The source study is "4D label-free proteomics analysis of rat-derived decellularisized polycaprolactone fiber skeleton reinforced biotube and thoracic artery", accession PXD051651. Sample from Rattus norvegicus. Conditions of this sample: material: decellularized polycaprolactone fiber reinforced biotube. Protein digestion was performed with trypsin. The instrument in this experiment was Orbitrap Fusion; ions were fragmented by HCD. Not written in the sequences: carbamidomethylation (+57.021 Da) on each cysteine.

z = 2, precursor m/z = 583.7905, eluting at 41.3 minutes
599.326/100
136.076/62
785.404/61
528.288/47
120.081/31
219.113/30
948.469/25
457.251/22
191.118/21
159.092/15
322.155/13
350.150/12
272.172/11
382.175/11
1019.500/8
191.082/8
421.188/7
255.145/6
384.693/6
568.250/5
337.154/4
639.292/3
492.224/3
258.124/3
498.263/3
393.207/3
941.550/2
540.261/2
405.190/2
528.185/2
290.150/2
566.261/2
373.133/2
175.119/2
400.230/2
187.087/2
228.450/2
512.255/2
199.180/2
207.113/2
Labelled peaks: Imm-F 120.08, Imm-Y 136.08, Imm-W 159.09, y1 175.12, a2 191.12, b2 219.11, y2-NH3 255.15, WA internal 258.12, y2 272.17, YW-CO internal 322.16, YW internal 350.15, b3 382.18, y7-NH3++ 384.69, y7++ 393.21, y3 400.23, AYW internal 421.19, y4 457.25, AYWA internal 492.22, y5 528.29, a4 540.26, b4 568.25, y6 599.33, b5 639.29, y7 785.40, y8 948.47, y9 1019.50
Interpretation: FAYWAAGQPR (confident)
Mods: none; Molecular formula: C56H75N15O13; Monoisotopic mass: 1165.5669 Da; Cleavages seen: 9 of 9; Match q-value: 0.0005; Source protein: Bone marrow proteoglycan (Prg2, Q63189); Protein positions: 187-196; Neutral mass: 1165.566 Da; Peptide ends: one end was not made by the enzyme; Order taken from the database: none